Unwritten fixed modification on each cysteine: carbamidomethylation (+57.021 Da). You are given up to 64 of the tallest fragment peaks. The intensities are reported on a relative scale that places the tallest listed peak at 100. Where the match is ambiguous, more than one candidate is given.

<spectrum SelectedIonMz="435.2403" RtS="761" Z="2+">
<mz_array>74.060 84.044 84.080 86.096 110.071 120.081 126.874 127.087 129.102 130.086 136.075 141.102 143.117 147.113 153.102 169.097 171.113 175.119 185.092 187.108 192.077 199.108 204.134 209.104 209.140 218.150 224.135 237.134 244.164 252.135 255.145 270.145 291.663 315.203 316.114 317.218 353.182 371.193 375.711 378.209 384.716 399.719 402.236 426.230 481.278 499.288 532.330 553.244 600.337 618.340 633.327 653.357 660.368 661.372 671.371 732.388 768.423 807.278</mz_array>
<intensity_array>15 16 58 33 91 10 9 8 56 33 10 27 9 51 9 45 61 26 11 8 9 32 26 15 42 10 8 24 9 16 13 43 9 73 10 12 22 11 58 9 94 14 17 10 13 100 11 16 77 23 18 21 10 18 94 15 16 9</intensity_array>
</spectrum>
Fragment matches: 147.113 y1; 218.150 y2; 315.203 y3; 402.236 y4; 499.288 y5; 600.337 y6; 671.371 y7; 768.423 y8; 384.716 y8^2+; 199.108 b2; 270.145 b3; 371.193 b4; 129.102 y1-H2O; 130.086 y1-NH3; 481.278 y5-H2O; 291.663 y6-H2O^2+; 653.357 y7-H2O; 375.711 y8-H2O^2+; 252.135 b3-H2O; 353.182 b4-H2O; 74.060 a1; 171.113 a2; 426.230 precursor-H2O^2+; 141.102 internal-PA-CO; 169.097 internal-PA; 185.092 internal-PS; 84.080 Imm-K-NH3
Top candidate: TPATPSPAK
Match confidence: almost certain
Modified residues: none
Intensity explained: 66%
Cleavages seen: 8 of 8
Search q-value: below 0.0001
Protein: Phospholipase (TGME49_306330, S8EYN1)
Position in protein: 10-18
Precursor neutral mass: 868.466 Da

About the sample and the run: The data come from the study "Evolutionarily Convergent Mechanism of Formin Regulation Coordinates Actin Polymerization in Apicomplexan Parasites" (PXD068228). Origin (species): Toxoplasma gondii ME49. Sample conditions: strain: ME49; extract: in-gel tryptic digest. Protease used: trypsin. Instrument: Orbitrap Eclipse.